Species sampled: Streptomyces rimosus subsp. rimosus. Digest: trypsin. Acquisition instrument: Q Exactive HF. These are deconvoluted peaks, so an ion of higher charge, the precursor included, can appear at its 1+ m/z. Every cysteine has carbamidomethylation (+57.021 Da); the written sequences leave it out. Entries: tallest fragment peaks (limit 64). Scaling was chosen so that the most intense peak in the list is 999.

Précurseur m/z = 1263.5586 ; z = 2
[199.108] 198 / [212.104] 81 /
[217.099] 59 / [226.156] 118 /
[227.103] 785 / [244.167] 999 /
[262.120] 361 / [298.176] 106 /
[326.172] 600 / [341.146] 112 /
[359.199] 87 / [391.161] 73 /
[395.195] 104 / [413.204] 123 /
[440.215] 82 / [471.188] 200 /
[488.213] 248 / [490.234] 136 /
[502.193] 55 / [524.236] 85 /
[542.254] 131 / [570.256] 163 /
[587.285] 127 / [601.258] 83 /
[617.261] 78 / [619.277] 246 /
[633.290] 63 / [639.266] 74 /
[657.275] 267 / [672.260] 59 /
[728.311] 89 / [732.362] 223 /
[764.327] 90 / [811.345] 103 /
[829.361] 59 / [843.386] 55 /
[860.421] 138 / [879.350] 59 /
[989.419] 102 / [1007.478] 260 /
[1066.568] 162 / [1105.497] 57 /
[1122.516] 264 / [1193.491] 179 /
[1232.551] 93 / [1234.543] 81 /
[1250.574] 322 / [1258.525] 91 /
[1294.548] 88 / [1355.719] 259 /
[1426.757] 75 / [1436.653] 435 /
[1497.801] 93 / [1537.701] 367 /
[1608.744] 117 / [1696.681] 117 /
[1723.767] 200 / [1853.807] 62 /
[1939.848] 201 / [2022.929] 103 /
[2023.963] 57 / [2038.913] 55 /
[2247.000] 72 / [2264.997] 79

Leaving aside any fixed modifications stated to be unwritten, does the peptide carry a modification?
No.

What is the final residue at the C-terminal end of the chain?
Lysine (K)

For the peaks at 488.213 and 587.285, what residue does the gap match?
A gap of 99.072 fits valine (V), residue mass 99.068.

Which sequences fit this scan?
#1 FNPEVSEDATWQDFQLEMDPK | 0.99

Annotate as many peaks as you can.
244.167 y2, 490.234 y4, 619.277 y5, 732.362 y6, 860.421 y7, 1007.478 y8, 1122.516 y9, 1250.574 y10, 1436.653 y11, 1537.701 y12, 1608.744 y13, 1723.767 y14, 1939.848 y16, 2038.913 y17, 2264.997 y19, 262.120 b2, 488.213 b4, 587.285 b5, 989.419 b9, 226.156 y2-H2O, 843.386 y7-NH3, 1105.497 y9-NH3, 2247.000 y19-H2O, 471.188 b4-NH3, 570.256 b5-NH3, 199.108 int(PE-CO), 212.104 int(NP), 227.103 int(PE), 326.172 int(PEV), 341.146 int(NPE), 391.161 int(QDF), 413.204 int(PEVS), 440.215 int(NPEV), 657.275 int(PEVSED)

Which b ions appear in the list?
b2, b4, b5 and b9.

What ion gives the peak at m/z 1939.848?
m/z 1939.848 represents y16, namely the last 16 residues (SEDATWQDFQLEMDPK), charge 1+.

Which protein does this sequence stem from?
Succinate dehydrogenase iron-sulfur subunit (sdhB, A0ABY3YZP7), residues 33 to 53.